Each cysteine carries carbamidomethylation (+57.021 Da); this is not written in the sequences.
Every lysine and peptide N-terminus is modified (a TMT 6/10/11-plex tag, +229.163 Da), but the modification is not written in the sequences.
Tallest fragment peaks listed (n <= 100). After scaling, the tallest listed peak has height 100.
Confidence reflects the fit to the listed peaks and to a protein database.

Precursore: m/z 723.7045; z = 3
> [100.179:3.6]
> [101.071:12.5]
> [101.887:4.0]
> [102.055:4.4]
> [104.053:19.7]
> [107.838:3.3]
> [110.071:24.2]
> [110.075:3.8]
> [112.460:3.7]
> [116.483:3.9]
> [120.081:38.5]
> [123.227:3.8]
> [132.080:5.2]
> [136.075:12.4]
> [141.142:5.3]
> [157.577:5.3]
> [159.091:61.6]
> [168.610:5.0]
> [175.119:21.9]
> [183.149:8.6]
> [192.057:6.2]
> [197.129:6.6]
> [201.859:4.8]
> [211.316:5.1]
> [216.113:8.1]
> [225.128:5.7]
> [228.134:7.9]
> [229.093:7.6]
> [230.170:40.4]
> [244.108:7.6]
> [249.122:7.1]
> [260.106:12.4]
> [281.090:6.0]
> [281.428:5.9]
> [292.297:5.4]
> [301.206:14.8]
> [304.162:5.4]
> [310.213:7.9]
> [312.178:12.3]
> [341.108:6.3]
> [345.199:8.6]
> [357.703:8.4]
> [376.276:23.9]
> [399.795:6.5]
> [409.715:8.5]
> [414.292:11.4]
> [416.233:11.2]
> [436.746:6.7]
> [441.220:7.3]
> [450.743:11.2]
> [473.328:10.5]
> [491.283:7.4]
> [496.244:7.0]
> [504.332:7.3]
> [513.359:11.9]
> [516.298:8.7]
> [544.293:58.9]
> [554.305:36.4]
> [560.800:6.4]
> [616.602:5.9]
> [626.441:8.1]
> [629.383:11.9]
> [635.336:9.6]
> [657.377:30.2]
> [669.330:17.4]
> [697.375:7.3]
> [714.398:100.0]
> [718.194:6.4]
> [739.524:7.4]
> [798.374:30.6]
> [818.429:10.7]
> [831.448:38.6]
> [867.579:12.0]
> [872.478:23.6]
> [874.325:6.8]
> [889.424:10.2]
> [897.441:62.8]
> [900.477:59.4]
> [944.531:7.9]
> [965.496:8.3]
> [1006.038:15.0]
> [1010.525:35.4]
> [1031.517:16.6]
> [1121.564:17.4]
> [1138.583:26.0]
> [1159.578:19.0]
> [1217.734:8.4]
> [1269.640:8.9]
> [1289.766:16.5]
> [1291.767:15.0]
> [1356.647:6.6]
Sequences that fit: {"DAQIGWMQIVEDLHER": "almost certain"}
Mods: only the fixed ones
Formula: C92[13C]4H150N25[15N]O29S
Theoretical neutral mass: 2168.0887 Da
Matched intensity: 60%
Bond coverage: 15 of 15
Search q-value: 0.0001
Protein: RAB3 GTPase activating non-catalytic protein subunit 2 (RAB3GAP2, A0ABI7W399)
Residues: 427-442
Order not fixed by the main ion series: none
Ion assignments:
y1 175.119
y2 304.162
y3 441.220
y4 554.305
y5 669.330
y6 798.374
y7 897.441
y8 1010.525
y9 1138.583
b1 345.199
b2 416.233
b3 544.293
b4 657.377
b5 714.398
b6 900.477
b7 1031.517
b8 1159.578
y9-NH3 1121.564
b5-NH3 697.375
a3 516.298
a4 629.383
a6 872.478
internal GW-CO 216.113
internal GW 244.108
internal MQ 260.106
imm. Q 101.071
imm. E 102.055
imm. M 104.053
imm. H 110.071
imm. W 159.091
intact tag 230.170

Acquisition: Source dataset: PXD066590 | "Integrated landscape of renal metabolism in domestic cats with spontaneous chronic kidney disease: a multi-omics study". The sample originates from Felis catus. Tissue bead-beaten in RIPA, spiked with beta-lactoglobulin, reduced, alkylated, acetone precipitated, trypsin/Lys-C digested, TMT 6-plex labelled, pooled, RP and SCX cleaned; nanoLC-MS/MS on Orbitrap Fusion Lumos, three injections per TMT set. The sample: material: kidney medulla. Digestion was done with trypsin. Spectra from Orbitrap Fusion Lumos.